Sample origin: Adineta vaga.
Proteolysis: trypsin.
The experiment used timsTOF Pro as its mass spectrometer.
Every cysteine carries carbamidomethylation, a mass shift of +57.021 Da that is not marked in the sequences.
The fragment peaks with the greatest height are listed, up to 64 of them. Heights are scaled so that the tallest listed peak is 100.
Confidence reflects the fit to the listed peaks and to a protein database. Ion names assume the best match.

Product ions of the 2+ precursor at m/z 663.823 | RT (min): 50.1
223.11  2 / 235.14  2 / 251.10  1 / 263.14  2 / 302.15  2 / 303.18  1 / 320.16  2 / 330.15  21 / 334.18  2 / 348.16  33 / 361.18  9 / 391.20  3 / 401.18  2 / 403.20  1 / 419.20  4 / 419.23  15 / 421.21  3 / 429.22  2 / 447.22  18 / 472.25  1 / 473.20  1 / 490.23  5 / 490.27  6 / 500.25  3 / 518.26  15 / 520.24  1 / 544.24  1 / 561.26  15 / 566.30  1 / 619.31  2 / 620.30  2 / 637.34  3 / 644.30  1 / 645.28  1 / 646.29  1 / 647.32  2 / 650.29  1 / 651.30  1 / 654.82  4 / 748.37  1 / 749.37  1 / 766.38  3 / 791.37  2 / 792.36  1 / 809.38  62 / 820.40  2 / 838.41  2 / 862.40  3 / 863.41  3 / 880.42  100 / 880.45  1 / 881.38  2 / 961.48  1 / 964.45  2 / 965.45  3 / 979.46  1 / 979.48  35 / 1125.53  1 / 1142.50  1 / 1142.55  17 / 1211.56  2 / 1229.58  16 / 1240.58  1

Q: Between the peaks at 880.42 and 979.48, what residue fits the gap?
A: Gap 99.06: valine (V), residue mass 99.07.

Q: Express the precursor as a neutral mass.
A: M = (m/z − 1.00728) × 2 = 1325.631 Da.

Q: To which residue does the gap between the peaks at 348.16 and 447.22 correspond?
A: For a gap of 99.06, the match is valine (V), with residue mass 99.07.

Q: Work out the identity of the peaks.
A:
880.42  y8
809.38  y7
979.48  y9
348.16  b3
330.15  b3-H2O
447.22  b4
1142.55  y10
1229.58  y11
419.23  a4
518.26  b5
561.26  y5
361.18  y3
490.27  a5
490.23  y4
654.82  prec-H2O++
500.25  b5-H2O
862.40  y8-H2O
766.38  b7
391.20  internal-AFTA
334.18  internal-YVA
1211.56  y11-H2O
429.22  b4-H2O
647.32  b6-H2O
263.14  internal-YV
320.16  a3
791.37  y7-H2O
223.11  internal-SY-CO
235.14  internal-YV-CO
644.30  y6-H2O
251.10  internal-SY
544.24  y5-NH3
792.36  y7-NH3
748.37  b7-H2O
645.28  y6-NH3
961.48  y9-H2O
473.20  y4-NH3

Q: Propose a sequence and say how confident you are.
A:
  PSYVAFTAEGER 99%

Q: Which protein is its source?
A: Uncharacterized protein (EDS130_LOCUS7550, A0A816DKD6, Adineta ricciae), residues 65 to 76; it is shared, with other genes numbering 14.

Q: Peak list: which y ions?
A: y3, y4, y5, y7, y8, y9, y10 and y11.

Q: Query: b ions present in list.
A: b3, b4, b5 and b7.